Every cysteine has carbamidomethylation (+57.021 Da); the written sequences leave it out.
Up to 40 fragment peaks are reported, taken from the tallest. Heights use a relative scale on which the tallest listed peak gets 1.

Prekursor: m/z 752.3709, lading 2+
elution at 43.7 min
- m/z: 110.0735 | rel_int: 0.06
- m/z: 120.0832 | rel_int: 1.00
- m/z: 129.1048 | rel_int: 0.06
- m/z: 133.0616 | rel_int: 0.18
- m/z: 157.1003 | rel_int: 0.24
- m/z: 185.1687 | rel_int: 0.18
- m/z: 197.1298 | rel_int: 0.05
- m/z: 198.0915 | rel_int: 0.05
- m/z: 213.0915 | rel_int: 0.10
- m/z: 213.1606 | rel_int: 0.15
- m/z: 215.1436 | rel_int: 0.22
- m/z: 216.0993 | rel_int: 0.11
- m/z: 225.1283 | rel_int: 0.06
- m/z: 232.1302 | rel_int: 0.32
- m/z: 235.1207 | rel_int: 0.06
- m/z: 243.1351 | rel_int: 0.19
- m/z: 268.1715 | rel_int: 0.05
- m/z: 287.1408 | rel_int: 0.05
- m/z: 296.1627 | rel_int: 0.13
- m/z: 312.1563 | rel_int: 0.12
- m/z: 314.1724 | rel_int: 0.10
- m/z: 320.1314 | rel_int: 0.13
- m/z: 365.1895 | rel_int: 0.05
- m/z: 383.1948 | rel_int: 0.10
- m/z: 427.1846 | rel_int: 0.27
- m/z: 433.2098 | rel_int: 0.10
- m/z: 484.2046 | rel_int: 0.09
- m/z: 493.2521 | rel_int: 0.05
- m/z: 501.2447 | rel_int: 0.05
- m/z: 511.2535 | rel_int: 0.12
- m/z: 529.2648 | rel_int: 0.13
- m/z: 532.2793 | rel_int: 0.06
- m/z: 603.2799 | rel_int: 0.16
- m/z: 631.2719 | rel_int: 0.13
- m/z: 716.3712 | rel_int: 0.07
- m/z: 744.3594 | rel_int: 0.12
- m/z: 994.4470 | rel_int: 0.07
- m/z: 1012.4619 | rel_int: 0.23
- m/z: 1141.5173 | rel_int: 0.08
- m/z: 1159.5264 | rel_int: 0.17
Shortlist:
1. ELASQPDVDGFLVGG | high, 99%
Modifications: none
Elemental formula: C66H102N16O24
Mass error: +1.3 ppm
Matched intensity: 67%
Bonds covered: 7 of 14
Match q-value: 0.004
Source protein: Triosephosphate isomerase (TPI1, Q5E956)
Taxon: Bos taurus
Neutral mass: 1502.727 Da
Cleavage: one end was not made by the enzyme
Order taken from the database: E1-L2, S4-Q5, P6-G10
Marked peaks: imm. F (120.0832) | y2 (133.0616) | internal LV (213.1606) | internal SQ (216.0993) | y3 (232.1302) | b2 (243.1351) | b3-H2O (296.1627) | internal PDV (312.1563) | b3 (314.1724) | b4-H2O (383.1948) | internal PDVD (427.1846) | internal DGFL (433.2098) | internal PDVDG (484.2046) | b5-H2O (511.2535) | b5 (529.2648) | internal PDVDGF (631.2719) | b10-H2O (994.4470) | b10 (1012.4619) | b11-H2O (1141.5173) | b11 (1159.5264)

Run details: Sample: Bos taurus. Sample details: material: purified myoglobin; treatment: UiO-66 hydrolysis. Digestion protease: trypsin. Mass spectrometer used: Q Exactive HF.